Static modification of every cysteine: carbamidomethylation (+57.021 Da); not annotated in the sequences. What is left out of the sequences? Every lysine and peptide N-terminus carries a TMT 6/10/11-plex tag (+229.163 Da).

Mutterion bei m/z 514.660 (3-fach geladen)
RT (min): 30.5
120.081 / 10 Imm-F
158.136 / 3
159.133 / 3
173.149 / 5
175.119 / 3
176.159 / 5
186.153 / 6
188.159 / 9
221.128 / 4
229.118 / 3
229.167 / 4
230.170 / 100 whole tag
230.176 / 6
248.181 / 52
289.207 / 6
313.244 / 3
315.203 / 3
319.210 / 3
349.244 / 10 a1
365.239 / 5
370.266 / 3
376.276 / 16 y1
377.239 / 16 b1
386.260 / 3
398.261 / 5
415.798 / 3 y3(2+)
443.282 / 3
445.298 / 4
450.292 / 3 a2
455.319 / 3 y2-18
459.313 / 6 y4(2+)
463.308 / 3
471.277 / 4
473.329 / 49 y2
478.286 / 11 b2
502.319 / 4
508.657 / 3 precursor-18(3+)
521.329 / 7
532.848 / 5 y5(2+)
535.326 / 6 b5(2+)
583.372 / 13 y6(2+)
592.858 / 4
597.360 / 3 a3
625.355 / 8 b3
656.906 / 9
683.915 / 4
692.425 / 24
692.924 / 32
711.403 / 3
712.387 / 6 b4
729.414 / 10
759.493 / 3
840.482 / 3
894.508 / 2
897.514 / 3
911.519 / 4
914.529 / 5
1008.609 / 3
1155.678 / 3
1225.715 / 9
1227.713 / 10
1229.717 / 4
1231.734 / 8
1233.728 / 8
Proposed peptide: FTFSKPK (0.99)
Modified residues: only the fixed ones | Chemical formula: C66[13C]12H123N12[15N]3O16 | Calculated monoisotopic mass: 1540.9586 Da | Intensity explained: 46% | Bond coverage: 6 of 6 | From protein: AHNAK nucleoprotein (Ahnak, A0ABK0LFP9) | Location: 5512-5518 | Taxon: Rattus norvegicus | Measured neutral mass: 1540.958 Da | Order taken from the database: none

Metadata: Taxon: Rattus norvegicus. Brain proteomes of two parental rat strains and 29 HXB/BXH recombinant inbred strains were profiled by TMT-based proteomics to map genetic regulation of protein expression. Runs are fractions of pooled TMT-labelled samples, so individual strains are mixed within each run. Protein cleavage by trypsin. Run on Orbitrap Fusion, fragmented with HCD.